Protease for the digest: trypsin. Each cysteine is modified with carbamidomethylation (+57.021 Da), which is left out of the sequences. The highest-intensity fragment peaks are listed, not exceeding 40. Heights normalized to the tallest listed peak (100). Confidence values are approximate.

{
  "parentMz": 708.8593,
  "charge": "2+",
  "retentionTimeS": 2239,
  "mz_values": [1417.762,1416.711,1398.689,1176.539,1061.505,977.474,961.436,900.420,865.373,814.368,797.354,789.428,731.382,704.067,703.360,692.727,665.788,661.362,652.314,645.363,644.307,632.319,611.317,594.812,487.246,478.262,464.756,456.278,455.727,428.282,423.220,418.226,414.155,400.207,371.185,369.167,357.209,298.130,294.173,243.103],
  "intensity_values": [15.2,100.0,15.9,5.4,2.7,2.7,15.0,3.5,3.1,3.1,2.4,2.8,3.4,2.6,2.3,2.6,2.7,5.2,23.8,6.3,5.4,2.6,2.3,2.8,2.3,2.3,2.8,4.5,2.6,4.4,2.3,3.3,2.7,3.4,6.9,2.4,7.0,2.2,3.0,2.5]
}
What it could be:
1) IKDVFNNYEFK	99%
PTMs: none | Chemical formula: C67H97N15O19 | Precursor mass error: -3.2 ppm | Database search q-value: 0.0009 | Measured neutral mass: 1415.704 Da
Fragment assignments: 423.220: y3, 814.368: y6, 961.436: y7, 652.314: y10²⁺, 357.209: b3, 456.278: b4, 977.474: b8-NH3, 428.282: a4, 1416.711: prec